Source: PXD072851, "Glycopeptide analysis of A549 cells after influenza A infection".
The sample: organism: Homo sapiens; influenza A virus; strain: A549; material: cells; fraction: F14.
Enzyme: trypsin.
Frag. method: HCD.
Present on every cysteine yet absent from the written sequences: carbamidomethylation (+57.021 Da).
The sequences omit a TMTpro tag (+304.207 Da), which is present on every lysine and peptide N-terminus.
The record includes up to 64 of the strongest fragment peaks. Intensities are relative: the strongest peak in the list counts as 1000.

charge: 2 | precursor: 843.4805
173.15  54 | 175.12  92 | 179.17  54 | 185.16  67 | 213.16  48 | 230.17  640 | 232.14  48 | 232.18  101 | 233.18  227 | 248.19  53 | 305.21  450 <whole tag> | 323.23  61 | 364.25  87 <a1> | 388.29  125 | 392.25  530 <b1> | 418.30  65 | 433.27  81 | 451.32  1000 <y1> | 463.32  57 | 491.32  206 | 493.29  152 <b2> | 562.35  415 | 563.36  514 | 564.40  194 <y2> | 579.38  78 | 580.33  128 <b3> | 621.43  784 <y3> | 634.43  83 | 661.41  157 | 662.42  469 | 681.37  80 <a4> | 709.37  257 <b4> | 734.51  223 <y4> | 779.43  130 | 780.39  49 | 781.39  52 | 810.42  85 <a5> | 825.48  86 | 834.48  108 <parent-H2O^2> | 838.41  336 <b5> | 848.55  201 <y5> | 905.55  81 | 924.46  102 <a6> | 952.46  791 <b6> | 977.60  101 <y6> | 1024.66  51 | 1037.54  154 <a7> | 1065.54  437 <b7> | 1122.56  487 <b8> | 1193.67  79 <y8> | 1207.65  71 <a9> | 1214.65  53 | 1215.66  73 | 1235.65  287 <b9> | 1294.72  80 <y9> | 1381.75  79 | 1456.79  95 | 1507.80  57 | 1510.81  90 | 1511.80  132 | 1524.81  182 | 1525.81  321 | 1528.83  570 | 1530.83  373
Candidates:
1) STSEENIGIK (firm)
Precursor mass error: -1.7 ppm; Backbone bonds with an ion: 9 of 9; Protein match: Glomulin (GLMN, Q92990); Protein positions: 585-594; Observed mass: 1684.946 Da; Order not fixed by the main ion series: none